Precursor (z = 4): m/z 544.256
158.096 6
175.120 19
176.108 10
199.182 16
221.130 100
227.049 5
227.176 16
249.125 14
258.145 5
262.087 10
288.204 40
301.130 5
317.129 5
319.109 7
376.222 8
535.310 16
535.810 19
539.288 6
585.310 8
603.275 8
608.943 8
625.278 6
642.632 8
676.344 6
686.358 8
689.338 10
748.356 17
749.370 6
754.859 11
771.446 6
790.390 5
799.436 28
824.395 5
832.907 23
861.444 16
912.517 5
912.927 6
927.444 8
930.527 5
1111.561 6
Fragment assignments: y3 +TQK 376.222 | y4 +Y 539.288 | y5 +H 676.344 | y6 +N 790.390 | y7 +H 927.444 | y9 +AL 1111.561 | y11++ +HE 689.338 | y12++ +M 754.859 | y14++ +GV 832.907 | y15++ +C(+57.02) 912.927 | y15+++ 608.943 | y16+++ +T 642.632 | b2 +TF 249.125 | y2-NH3 258.145 | y14-NH3++ 824.395 | a2 221.130 | int. TC(+57.02) 262.087 | int. HY 301.130 | int. C(+57.02)GV 317.129 | int. TC(+57.02)G 319.109
Peptide candidates:
1. TFTC(+57.02)GVMHEALHNHYTQK 0.99
Modified residues: carbamidomethylation on C4
Chemical formula: C94H140N28O28S2
Matched intensity: 50%
Cleavages seen: 11 of 17
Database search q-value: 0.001
Protein: Immunoglobulin gamma 1 heavy chain constant region (IGHC1, Q95M34)
Residues: 312-329
Taxon: Equus caballus
Order not fixed by the main ion series: T1-F2, G5-V6, H8-E9, A10-L11, T16-K18

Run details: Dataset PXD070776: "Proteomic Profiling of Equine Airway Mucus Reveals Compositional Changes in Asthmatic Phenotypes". Sample species: Equus caballus. Experimental condition: material: airway mucus from bronchoalveolar lavage fluid; extract: Alcian Blue precipitated mucus pellet, FASP tryptic digest. Digested with trypsin. Instrument: Q Exactive HF, HCD.